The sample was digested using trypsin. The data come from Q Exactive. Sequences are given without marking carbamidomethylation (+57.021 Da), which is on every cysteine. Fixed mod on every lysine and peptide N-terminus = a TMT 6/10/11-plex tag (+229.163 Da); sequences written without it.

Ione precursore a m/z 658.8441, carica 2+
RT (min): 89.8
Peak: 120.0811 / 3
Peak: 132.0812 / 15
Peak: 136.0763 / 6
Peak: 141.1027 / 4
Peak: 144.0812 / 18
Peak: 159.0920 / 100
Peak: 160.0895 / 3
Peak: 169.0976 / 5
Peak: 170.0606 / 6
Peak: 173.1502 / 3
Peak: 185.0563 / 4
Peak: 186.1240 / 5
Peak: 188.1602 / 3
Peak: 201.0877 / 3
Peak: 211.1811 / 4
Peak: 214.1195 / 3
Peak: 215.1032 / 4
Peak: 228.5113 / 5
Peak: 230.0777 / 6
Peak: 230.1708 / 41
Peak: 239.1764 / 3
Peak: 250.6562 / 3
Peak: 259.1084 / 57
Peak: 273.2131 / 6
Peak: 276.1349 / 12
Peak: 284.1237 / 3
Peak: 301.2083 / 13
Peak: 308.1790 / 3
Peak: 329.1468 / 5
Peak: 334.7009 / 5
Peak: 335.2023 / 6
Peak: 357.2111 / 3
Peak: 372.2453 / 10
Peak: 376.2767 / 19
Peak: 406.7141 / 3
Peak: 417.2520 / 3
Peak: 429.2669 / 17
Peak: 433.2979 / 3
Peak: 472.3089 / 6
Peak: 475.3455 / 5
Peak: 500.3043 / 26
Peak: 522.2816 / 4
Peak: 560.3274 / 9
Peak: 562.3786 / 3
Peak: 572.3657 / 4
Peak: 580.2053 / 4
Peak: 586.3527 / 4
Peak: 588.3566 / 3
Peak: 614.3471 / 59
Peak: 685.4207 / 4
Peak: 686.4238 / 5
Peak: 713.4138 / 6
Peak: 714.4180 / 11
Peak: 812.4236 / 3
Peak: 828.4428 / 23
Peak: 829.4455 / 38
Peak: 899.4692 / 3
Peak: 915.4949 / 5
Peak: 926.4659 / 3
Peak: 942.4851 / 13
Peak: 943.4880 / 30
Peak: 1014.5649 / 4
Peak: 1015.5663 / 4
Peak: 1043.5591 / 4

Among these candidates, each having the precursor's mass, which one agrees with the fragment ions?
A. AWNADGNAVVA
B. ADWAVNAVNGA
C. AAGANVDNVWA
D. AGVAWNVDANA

Answer C: AAGANVDNVWA. Matched b and y ions by option: 1 for A, 1 for B, 9 for C and 3 for D.

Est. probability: 0.99
Ions assigned:
mz,ion
159.0920,imm(W)
186.1240,NV-CO internal
214.1195,NV internal
215.1032,VD internal
230.0777,DN internal
230.1708,whole tag
273.2131,a1
276.1349,y2
301.2083,b1
329.1468,NVD internal
372.2453,b2
429.2669,b3
472.3089,a4
500.3043,b4
586.3527,a5
614.3471,b5
685.4207,a6
713.4138,b6
828.4428,b7
942.4851,b8